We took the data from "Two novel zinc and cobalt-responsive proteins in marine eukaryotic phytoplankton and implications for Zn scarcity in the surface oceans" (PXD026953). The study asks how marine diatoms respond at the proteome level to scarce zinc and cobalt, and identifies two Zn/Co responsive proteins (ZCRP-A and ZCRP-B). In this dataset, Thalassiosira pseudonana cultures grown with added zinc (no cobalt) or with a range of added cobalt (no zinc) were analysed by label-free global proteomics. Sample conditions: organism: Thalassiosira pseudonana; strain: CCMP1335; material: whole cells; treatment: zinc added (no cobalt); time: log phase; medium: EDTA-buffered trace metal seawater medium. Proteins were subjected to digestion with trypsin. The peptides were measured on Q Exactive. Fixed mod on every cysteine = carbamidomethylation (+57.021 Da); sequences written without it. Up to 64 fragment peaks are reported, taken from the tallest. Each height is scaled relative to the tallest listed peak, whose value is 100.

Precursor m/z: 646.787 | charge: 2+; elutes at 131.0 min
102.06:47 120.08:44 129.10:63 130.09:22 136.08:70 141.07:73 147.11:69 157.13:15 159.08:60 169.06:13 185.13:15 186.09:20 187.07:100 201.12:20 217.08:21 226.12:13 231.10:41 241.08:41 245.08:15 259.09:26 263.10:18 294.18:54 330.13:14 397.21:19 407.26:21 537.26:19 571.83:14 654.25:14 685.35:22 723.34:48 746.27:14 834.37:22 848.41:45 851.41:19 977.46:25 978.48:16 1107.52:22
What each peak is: 147.11 [y1], 294.18 [y2], 407.26 [y3], 685.35 [y5], 848.41 [y6], 977.46 [y7], 187.07 [b2], 129.10 [y1-H2O], 130.09 [y1-NH3], 169.06 [b2-H2O], 159.08 [a2], 217.08 [int(DE-CO)], 231.10 [int(EE-CO)], 241.08 [int(EE-H2O)], 245.08 [int(DE)], 259.09 [int(EE)], 102.06 [imm. E], 120.08 [imm. F], 136.08 [imm. Y]
Likeliest peptide: ADEEYDYLFK
Confidence: 99%
Lower-ranked matches: -
Chemical formula: C60H81N11O21 | Protein: Rab-type small GTPase (THAPS_23528, B5YND5)